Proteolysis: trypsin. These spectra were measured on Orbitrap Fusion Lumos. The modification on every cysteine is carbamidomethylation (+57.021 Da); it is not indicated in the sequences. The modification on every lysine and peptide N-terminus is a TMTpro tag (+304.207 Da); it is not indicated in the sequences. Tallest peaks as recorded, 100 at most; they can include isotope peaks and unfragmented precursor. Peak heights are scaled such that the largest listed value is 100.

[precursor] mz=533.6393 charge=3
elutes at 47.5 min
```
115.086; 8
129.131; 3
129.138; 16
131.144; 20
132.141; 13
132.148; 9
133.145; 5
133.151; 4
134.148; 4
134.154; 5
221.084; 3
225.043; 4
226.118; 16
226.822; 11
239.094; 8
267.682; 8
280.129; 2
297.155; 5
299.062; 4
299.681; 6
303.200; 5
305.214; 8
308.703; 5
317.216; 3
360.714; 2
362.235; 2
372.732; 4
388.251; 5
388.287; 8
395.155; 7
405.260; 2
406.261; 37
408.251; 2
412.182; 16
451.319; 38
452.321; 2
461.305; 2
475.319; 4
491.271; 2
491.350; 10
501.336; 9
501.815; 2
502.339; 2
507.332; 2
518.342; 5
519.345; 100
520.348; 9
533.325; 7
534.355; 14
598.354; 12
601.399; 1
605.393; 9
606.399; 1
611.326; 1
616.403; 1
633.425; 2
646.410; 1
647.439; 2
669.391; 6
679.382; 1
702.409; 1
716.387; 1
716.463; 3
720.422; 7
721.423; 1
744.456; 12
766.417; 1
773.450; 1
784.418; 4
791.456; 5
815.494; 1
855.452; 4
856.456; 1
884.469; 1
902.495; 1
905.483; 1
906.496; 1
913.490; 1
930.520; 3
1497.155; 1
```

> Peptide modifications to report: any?
Yes, namely oxidation on M8.

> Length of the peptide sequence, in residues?
Residue count: 9.

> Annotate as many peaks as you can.
tag reporter (129.131); tag reporter (129.138); tag reporter (131.144); tag reporter (132.141); tag reporter (132.148); tag reporter (133.145); tag reporter (133.151); tag reporter (134.148); tag reporter (134.154); int PQ (226.118); y2-64(2+) (267.682); int PQA (297.155); y2(2+) (299.681); whole tag (305.214); b1 (406.261); int PQAD (412.182); y1 (451.319); y1 isotope (452.321); a2 (491.350); b2-18 (501.336); b2-18 isotope (502.339); b2 (519.345); b2 isotope (520.348); y2-64 (534.355); y2 (598.354); y3-64 (605.393); y3-64 isotope (606.399); b3 (616.403); y3 (669.391); a4 (716.463); y4-64 (720.422); y4-64 isotope (721.423); b4 (744.456); y4 (784.418); y5-64 (791.456); b5 (815.494); y5 (855.452); y5 isotope (856.456); b6-17 (913.490); b6 (930.520)

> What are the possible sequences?
TIPQADAM(ox)K
Confidence in the match: secure, 99%

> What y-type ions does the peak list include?
y1, y2, y3, y4 and y5.

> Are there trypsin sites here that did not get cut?
The peptide contains none.

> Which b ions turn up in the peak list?
b1, b2, b3, b4, b5 and b6.

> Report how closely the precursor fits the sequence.
The calculated value is m/z 533.6404, and the resulting error is -2.1 ppm.